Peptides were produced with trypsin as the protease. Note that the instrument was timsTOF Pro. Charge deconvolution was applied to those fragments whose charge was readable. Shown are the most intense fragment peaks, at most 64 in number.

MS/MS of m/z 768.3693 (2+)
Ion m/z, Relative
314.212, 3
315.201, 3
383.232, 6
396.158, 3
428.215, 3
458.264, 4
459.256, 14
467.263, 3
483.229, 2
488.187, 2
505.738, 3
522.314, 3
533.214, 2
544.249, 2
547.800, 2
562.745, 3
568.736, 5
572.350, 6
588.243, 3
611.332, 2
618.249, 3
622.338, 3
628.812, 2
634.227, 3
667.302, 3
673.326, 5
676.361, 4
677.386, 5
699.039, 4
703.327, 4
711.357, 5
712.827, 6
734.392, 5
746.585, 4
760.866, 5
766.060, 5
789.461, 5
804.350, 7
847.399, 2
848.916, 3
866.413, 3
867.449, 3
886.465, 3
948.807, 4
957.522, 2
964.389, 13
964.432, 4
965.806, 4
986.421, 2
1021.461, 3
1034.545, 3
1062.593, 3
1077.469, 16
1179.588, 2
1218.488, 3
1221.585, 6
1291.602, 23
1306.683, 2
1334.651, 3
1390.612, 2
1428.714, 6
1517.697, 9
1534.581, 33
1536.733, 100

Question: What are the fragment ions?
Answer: 315.20 y3 | 673.33 y6 | 804.35 y7 | 964.39 y8 | 1077.47 y9 | 1291.60 y10 | 459.26 b3 | 572.35 b4

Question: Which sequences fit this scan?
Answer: LMK(hib)IC(cam)MNEDPAK - probable

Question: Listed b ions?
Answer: b3 and b4.

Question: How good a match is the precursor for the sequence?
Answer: The error is +3.1 ppm, given a calculated m/z of 768.3670.

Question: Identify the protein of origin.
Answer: Scaffold protein ILK (Ilk, O55222), residues 424 to 435.